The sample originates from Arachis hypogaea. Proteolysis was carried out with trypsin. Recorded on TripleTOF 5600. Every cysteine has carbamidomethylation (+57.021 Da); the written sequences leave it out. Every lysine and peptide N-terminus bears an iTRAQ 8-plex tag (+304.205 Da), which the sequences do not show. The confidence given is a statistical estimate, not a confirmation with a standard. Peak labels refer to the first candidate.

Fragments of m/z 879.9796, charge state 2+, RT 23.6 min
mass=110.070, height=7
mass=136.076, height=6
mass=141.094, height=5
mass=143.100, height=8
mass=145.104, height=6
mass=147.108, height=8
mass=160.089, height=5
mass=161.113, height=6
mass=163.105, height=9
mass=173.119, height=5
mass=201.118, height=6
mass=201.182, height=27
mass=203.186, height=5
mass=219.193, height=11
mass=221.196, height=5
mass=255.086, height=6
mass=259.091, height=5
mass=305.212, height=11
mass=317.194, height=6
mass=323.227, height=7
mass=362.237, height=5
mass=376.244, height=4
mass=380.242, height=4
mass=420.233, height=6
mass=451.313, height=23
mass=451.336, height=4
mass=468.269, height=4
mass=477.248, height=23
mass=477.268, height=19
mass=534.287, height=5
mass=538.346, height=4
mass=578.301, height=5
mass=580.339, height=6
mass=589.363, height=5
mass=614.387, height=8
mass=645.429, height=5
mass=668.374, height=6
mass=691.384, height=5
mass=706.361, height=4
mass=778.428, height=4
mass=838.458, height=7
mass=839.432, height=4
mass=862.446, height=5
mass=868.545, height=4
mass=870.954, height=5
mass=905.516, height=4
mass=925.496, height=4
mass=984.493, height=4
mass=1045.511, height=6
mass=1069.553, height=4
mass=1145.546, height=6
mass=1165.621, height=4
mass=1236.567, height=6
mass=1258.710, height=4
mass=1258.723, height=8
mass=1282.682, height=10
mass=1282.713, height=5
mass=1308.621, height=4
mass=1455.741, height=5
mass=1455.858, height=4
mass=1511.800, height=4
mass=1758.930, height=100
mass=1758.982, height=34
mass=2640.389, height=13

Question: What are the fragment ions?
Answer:
y1 +K 451.31
y2 +Y 614.39
y8 1282.71
b1 +G 362.24
b2 +N[Deamidated] 477.27
b3 +T 578.30
b4 +L 691.38
b5 +F 838.46
b6 +S 925.50
b9 +GYY 1308.62
immonium Y 136.08
tag ion 305.21

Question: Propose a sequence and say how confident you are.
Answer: GN[Deamidated]TLFSGYYK 99%

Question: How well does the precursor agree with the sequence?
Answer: The mass error is -0.2 ppm, as the calculated m/z is 879.9798.

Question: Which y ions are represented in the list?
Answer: y1, y2 and y8.